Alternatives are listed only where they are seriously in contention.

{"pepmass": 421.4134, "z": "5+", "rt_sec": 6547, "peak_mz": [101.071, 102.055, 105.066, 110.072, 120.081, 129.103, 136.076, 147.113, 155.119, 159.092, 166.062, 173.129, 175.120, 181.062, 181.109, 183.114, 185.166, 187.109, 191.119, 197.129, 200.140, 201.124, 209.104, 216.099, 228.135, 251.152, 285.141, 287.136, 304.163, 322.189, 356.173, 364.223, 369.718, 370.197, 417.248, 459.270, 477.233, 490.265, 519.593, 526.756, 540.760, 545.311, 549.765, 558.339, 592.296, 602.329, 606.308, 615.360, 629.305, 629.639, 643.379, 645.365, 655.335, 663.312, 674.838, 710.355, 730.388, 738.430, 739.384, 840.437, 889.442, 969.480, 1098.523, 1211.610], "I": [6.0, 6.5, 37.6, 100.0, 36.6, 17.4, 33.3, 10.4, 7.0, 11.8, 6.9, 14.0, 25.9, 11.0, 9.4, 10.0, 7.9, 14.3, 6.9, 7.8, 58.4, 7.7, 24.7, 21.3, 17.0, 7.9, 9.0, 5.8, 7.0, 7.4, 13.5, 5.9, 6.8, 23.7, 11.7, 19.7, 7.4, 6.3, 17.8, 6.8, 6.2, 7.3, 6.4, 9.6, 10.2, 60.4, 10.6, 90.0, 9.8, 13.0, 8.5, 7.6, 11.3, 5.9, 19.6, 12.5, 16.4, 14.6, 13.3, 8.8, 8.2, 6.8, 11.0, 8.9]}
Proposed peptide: LSQAFHAHLEETHGQIER (almost certain)
Modifications: none
Mass error: +0.6 ppm
Residues the ladder does not order: L1-S2, A4-F5
Identified fragments: 101.071 = immonium Q | 102.055 = immonium E | 110.072 = immonium H | 120.081 = immonium F | 173.129 = a2 | 175.120 = y1 | 181.109 = int HA-CO | 183.114 = b2-H2O | 201.124 = b2 | 209.104 = int HA | 216.099 = int SQ | 251.152 = int HL | 287.136 = y2-NH3 | 304.163 = y2 | 322.189 = int AHL | 356.173 = int AFH | 370.197 = y6++ | 417.248 = y3 | 519.593 = y13+++ | 540.760 = y9-H2O++ | 545.311 = y4 | 549.765 = y9++ | 592.296 = y15+++ | 602.329 = y5 | 606.308 = y10++ | 674.838 = y11++ | 710.355 = y12++ | 739.384 = y6 | 840.437 = y7 | 969.480 = y8 | 1098.523 = y9 | 1211.610 = y10

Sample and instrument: Recorded for this sample: organism: human gut metagenome; material: feces; clinical group: healthy. Digestion protease: trypsin. Instrument used: orbitrap. Fragmentation used: HCD.